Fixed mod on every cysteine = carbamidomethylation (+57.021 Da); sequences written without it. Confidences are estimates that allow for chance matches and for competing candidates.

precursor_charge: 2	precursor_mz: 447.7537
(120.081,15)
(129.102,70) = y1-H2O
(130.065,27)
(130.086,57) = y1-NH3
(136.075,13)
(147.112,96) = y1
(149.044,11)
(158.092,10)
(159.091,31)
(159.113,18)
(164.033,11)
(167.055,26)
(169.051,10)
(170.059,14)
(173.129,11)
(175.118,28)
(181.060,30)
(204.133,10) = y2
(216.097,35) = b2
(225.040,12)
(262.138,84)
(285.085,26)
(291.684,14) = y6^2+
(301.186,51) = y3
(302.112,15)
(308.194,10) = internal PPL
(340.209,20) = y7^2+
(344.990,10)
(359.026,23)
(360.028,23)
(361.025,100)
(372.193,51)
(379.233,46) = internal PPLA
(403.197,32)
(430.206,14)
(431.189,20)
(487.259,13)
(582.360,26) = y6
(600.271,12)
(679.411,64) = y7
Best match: SQPPLAPGK [99%]
Molecular formula: C40H67N11O12
Precursor mass error: -4.7 ppm
Bond coverage: 5 of 8
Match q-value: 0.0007
From protein: AT-rich interactive domain-containing protein 1B (Arid1b, E9Q4N7)
Residues: 717-725

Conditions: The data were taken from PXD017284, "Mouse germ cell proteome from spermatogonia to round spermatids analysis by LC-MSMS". Organism: Mus musculus. The sample: material: male germ cells; fraction: fraction 2. The digestion used trypsin. MS2 spectra: HCD, acquired on Q Exactive HF.